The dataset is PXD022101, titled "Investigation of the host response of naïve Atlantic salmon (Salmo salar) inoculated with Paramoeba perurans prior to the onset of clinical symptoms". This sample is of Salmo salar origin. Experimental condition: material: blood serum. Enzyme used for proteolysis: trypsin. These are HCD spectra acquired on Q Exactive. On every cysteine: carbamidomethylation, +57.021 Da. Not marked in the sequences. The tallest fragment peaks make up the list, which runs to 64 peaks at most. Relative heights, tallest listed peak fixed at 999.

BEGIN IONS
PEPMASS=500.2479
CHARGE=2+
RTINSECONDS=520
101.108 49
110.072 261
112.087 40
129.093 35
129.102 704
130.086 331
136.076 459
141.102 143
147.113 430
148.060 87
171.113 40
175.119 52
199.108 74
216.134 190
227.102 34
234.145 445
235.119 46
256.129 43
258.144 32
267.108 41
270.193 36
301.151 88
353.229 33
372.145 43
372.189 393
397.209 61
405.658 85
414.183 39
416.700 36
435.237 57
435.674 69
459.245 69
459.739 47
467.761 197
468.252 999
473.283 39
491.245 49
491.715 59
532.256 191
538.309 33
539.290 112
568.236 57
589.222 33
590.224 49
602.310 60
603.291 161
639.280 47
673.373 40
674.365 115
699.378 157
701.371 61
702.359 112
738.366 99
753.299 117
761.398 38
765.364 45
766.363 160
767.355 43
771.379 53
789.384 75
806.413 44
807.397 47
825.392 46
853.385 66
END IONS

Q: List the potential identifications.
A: RLM(ox)N(deam)AYSK
Estimated probability: 0.98

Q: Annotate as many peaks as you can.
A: 147.113 is y1+; 234.145 is y2+; 397.209 is y3+; 468.252 is y4+; 270.193 is b2+; 532.256 is b4+; 603.291 is b5+; 766.363 is b6+; 853.385 is b7+; 129.102 is y1-H2O+; 130.086 is y1-NH3+; 216.134 is y2-H2O+; 825.392 is y7-H2O+; 353.229 is b3-CH4SO+; 539.290 is b5-CH4SO+; 702.359 is b6-CH4SO+; 789.384 is b7-CH4SO+; 491.245 is precursor-H2O++; 101.108 is K immonium; 112.087 is R-NH3 immonium; 136.076 is Y immonium

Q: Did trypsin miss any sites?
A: After R1; 1 in total.